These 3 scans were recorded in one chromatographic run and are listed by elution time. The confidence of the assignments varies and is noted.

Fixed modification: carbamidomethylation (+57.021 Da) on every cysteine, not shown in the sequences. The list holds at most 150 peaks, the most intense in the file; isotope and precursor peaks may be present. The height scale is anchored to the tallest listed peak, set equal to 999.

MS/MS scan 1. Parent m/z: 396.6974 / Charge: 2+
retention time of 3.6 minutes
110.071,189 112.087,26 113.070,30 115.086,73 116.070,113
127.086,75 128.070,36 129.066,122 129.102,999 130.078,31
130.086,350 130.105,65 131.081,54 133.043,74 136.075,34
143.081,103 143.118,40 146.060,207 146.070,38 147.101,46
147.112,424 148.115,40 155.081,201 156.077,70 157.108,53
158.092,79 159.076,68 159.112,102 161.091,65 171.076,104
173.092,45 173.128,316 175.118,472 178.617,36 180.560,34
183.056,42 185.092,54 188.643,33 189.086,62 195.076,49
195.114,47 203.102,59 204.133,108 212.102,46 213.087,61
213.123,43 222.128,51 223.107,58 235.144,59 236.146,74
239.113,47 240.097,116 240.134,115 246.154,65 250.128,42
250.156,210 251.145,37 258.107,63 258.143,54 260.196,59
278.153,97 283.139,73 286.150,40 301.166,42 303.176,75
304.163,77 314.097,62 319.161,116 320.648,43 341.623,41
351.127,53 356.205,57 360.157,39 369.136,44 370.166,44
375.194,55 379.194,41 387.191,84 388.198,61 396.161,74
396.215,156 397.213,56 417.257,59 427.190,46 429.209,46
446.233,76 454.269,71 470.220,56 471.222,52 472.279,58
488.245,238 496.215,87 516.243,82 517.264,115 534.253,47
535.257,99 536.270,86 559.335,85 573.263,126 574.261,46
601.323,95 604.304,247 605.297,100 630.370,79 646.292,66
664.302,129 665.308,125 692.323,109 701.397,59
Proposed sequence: none found
Measured neutral mass: 791.380 Da

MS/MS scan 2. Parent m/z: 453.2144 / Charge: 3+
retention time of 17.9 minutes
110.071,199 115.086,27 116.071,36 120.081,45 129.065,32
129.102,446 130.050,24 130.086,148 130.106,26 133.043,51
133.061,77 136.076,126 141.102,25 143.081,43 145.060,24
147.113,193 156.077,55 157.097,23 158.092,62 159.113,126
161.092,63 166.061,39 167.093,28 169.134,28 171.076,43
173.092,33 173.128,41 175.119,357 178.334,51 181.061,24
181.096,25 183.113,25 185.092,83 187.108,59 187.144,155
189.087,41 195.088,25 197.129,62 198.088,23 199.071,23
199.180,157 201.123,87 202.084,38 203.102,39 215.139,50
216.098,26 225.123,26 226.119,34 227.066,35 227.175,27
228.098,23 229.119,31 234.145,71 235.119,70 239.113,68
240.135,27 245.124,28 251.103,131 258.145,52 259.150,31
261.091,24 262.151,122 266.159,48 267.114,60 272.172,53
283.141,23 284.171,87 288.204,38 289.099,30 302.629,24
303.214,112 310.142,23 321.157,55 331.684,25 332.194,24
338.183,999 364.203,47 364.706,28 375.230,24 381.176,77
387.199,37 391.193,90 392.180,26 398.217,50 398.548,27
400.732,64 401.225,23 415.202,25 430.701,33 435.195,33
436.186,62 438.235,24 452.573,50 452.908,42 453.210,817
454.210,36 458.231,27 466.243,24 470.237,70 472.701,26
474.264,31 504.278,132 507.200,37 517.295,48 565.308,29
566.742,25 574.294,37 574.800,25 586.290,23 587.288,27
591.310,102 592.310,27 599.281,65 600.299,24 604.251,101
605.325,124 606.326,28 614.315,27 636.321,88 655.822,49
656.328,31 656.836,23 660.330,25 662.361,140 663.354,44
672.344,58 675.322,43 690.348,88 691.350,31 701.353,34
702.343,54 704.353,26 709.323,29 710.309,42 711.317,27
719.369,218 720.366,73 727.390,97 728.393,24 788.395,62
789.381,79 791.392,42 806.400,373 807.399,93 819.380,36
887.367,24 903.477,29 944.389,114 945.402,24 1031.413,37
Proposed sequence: no confident match
Measured neutral mass: 1356.621 Da

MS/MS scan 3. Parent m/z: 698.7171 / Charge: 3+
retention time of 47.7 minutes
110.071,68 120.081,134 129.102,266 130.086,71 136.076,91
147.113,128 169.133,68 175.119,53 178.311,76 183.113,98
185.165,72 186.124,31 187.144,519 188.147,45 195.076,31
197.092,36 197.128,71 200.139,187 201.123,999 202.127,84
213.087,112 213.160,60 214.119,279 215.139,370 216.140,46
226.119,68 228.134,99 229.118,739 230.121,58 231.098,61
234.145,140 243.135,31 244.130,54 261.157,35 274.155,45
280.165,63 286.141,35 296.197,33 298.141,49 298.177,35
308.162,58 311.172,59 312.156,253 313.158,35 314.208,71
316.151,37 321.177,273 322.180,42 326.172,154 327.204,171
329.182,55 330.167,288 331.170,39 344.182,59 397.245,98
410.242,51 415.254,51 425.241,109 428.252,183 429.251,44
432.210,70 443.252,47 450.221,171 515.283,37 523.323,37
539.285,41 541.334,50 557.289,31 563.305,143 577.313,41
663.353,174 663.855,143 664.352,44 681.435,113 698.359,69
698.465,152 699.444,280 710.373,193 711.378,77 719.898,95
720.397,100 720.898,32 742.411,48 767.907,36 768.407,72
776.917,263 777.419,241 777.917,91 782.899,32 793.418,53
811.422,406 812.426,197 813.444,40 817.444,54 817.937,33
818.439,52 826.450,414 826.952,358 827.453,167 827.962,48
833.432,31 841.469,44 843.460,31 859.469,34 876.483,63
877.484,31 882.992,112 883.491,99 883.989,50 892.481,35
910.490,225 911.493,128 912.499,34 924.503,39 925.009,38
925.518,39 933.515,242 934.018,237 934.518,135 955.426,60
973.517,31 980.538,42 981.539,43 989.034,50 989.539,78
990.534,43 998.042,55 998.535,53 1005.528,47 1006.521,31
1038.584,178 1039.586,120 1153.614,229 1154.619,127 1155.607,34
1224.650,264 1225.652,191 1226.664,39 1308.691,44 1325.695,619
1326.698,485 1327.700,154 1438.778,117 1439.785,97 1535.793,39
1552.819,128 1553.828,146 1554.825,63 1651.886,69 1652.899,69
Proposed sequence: unidentified
Measured neutral mass: 2093.129 Da

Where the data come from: The sample was prepared from Homo sapiens. The study asks which human proteins physically associate with Amuc_2172, a GCN5-related acetyltransferase from Akkermansia muciniphila that acts as a histone lactylation transferase. HEK293T cells expressing Flag-tagged Amuc_2172 or a control vector were subjected to anti-Flag immunoprecipitation, and the co-purified proteins were identified by LC-MS/MS. Conditions of this sample: strain: HEK293T; material: cells; genotype: overexpression of Flag-tagged Amuc_2172; treatment: bait: Flag-Amuc_2172; extract: anti-Flag immunoprecipitation. Proteolysis: trypsin. MS2 spectra: HCD, acquired on Orbitrap Fusion Lumos.